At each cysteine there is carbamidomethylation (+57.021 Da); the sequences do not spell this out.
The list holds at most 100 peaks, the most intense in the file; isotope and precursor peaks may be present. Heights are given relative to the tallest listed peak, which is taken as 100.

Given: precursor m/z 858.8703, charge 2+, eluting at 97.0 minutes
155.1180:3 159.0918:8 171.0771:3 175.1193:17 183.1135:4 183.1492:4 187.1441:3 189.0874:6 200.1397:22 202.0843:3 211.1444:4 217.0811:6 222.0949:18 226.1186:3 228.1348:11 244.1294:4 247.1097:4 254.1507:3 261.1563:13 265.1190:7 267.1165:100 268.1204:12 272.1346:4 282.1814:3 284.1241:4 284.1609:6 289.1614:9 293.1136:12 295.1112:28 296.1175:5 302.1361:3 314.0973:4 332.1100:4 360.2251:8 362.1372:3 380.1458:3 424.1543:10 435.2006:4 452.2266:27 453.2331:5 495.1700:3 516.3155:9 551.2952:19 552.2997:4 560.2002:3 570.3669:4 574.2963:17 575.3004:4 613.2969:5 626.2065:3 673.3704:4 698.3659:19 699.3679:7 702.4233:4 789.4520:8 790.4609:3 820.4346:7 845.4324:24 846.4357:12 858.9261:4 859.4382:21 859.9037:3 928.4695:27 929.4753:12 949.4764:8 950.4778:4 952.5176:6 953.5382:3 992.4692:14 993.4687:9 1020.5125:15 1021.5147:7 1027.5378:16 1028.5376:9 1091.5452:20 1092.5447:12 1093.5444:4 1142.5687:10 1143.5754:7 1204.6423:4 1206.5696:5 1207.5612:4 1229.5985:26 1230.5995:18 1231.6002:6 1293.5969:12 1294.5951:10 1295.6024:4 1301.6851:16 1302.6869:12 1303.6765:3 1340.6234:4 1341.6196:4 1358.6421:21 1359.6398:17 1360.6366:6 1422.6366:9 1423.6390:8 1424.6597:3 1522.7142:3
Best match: MYESDVM(ox)FFVYNR 0.99
Modifications: oxidation on M7
Formula: C78H109N17O23S2
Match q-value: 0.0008
Termini: one end was not made by the enzyme
Explained peaks: 175.1193 = y1, 189.0874 = internal ES-CO, 217.0811 = internal ES, 247.1097 = internal VM(ox), 265.1190 = internal YE-CO, 267.1165 = a2, 268.1204 = a2 M+1, 272.1346 = y2-NH3, 284.1241 = internal SDV-H2O, 289.1614 = y2, 293.1136 = internal YE, 295.1112 = b2, 296.1175 = b2 M+1, 302.1361 = internal SDV, 314.0973 = internal ESD-H2O, 332.1100 = internal ESD, 362.1372 = internal DVM(ox), 380.1458 = internal YES, 424.1543 = b3, 435.2006 = y3-NH3, 452.2266 = y3, 453.2331 = y3 M+1, 495.1700 = internal YESD, 551.2952 = y4, 552.2997 = y4 M+1, 626.2065 = b5, 698.3659 = y5, 699.3679 = y5 M+1, 845.4324 = y6, 846.4357 = y6 M+1, 928.4695 = y7-CH4SO, 929.4753 = y7-CH4SO M+1, 992.4692 = y7, 993.4687 = y7 M+1, 1027.5378 = y8-CH4SO, 1028.5376 = y8-CH4SO M+1, 1091.5452 = y8, 1092.5447 = y8 M+1, 1093.5444 = y8 M+2, 1142.5687 = y9-CH4SO, 1143.5754 = y9-CH4SO M+1, 1206.5696 = y9, 1229.5985 = y10-CH4SO, 1230.5995 = y10-CH4SO M+1, 1231.6002 = y10-CH4SO M+2, 1293.5969 = y10, 1294.5951 = y10 M+1, 1295.6024 = y10 M+2, 1358.6421 = y11-CH4SO, 1359.6398 = y11-CH4SO M+1, 1360.6366 = y11-CH4SO M+2, 1422.6366 = y11, 1423.6390 = y11 M+1

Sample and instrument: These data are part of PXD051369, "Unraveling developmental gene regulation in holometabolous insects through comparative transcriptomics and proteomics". The biological material was derived from Bombyx mori. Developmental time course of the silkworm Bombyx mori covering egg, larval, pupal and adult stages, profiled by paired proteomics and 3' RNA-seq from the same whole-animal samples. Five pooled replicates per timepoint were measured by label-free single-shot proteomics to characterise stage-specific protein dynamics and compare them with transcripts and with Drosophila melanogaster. Proteins were digested with trypsin. Note that the data were acquired on Orbitrap Exploris 480 with HCD fragmentation.